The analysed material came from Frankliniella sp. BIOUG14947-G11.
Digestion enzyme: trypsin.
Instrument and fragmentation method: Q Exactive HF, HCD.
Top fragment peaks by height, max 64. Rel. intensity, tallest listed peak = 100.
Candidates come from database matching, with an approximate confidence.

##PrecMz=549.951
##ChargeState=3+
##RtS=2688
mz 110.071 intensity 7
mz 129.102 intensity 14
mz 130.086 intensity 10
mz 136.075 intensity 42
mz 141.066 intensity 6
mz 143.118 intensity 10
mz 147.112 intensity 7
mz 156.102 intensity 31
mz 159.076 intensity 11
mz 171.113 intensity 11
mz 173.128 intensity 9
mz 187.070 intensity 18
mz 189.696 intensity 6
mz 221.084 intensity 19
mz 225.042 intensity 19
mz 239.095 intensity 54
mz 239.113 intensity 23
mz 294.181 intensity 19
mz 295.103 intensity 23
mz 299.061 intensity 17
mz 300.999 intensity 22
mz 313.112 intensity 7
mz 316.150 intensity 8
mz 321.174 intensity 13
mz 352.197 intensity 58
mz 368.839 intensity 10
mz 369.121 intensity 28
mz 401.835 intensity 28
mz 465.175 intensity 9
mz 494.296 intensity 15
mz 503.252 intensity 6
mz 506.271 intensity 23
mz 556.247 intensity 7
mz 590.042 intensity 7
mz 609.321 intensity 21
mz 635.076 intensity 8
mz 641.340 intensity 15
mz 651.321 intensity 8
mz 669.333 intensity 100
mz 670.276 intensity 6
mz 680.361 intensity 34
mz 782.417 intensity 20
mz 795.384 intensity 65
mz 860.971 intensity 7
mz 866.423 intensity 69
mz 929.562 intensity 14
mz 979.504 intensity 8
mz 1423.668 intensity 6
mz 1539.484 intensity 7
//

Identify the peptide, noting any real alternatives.
THLPGYIADADK[+72.0211]FK, 0.90

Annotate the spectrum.
b6 669.333, y7 866.423, y6 795.384, b3 352.197, imm. Y 136.075, y5 680.361, b5 506.271, b2 239.113, y4 609.321, b7 782.417, y2 294.181, int. AD 187.070, a6 641.340, y3 494.296, y1-H2O 129.102, int. AD-CO 159.076, y1-NH3 130.086, b6-H2O 651.321, int. DK[+72.0211] 316.150, y8 979.504, y1 147.112, imm. H 110.071

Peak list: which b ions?
b2, b3, b5, b6 and b7.